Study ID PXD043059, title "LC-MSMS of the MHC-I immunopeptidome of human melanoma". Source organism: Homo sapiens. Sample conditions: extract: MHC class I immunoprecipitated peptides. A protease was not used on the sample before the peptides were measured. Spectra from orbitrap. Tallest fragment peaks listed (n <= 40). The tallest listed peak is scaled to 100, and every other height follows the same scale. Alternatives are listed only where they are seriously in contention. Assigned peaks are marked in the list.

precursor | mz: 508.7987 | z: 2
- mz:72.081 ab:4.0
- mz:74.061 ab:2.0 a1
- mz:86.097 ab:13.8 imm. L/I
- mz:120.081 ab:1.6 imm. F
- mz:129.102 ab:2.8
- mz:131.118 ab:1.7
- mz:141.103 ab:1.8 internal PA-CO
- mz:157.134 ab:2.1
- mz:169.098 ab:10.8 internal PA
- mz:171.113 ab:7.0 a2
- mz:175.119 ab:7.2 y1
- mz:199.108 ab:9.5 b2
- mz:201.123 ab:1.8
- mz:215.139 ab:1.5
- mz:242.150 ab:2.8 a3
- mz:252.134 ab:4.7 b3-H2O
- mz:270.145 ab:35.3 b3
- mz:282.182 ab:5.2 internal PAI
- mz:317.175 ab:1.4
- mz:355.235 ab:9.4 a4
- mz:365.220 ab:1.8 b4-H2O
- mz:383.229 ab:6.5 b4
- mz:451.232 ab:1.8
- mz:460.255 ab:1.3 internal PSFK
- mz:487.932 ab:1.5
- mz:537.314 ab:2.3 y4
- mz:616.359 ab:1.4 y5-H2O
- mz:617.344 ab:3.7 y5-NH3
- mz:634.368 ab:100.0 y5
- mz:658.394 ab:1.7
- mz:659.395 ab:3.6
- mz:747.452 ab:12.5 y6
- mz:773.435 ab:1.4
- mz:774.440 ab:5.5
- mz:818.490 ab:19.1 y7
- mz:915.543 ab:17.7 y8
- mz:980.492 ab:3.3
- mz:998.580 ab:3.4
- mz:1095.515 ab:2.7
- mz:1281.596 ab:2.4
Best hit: TPAIPSFKR
Assignment confidence: 99%
Molecular formula: C47H77N13O12
Precursor mass error: +1.4 ppm
Matched intensity: 87%
Backbone bonds with an ion: 6 of 8
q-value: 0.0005
Organism: Homo sapiens
Precursor neutral mass: 1015.583 Da
Order not shown by the fragments: S6-K8